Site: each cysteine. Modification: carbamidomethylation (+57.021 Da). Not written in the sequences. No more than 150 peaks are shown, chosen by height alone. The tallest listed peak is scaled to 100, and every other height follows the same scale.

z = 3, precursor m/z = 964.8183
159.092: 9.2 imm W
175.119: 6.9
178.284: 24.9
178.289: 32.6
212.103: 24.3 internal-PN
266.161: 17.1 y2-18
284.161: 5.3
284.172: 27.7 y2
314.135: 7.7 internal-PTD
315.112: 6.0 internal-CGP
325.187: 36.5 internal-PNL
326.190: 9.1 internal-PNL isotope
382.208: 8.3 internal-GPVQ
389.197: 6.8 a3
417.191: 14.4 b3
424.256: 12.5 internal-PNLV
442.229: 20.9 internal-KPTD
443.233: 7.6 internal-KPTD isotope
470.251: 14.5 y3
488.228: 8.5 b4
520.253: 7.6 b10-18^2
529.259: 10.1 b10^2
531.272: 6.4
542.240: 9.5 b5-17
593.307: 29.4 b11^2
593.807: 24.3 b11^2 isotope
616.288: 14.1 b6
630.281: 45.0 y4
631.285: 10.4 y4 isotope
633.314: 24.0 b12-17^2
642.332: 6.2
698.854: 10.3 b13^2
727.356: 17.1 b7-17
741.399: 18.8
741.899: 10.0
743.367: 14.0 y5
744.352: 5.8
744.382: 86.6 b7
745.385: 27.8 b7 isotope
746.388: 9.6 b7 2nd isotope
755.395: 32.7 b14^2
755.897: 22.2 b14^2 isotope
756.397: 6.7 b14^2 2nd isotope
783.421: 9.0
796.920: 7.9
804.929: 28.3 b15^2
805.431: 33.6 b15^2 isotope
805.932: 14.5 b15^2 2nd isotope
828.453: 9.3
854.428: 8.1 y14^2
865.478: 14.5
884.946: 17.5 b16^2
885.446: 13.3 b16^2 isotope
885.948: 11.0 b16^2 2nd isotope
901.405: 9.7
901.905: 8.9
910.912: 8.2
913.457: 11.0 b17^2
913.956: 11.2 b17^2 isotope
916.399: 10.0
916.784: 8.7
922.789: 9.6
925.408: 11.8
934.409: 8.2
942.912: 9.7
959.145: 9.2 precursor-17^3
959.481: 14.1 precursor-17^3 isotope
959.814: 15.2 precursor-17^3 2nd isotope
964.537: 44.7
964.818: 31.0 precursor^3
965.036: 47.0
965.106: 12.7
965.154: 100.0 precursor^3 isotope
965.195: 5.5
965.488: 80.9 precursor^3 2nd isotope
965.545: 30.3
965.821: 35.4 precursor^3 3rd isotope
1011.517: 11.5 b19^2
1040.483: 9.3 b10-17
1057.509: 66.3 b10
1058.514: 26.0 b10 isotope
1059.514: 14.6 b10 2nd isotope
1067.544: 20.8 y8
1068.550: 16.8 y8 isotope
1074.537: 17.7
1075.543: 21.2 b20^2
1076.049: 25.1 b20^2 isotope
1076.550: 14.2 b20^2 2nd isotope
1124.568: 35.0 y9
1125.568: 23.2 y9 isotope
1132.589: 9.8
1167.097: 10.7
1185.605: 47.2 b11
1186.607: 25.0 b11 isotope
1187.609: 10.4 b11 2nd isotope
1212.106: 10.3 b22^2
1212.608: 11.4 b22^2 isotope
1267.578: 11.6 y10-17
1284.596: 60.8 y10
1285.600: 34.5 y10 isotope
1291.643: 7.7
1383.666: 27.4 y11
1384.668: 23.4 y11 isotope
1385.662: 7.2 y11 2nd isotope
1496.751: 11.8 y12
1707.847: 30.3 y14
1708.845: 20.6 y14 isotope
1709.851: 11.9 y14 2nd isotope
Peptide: RMEAAGKPTDKPNLVCGPVQICWHK (0.99)
Chemical formula: C125H202N38O35S3
Theoretical neutral mass: 2891.4357 Da
Precursor mass error: -0.9 ppm
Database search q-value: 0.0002
Measured neutral mass: 2891.433 Da

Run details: Sampled organism(s): Escherichia coli. Sample details: run type: fraction series; strain: K12; material: affinity pull-down eluate from cell lysate; genotype: SPA-tagged nusG; treatment: anti-FLAG pull-down, bait NusG; extract: sulfo-SDA crosslinked tryptic peptides, peptide size exclusion fraction; fraction: SEC fraction 08. Peptides were generated by digestion with trypsin. The mass spectrometer was Orbitrap Fusion Lumos.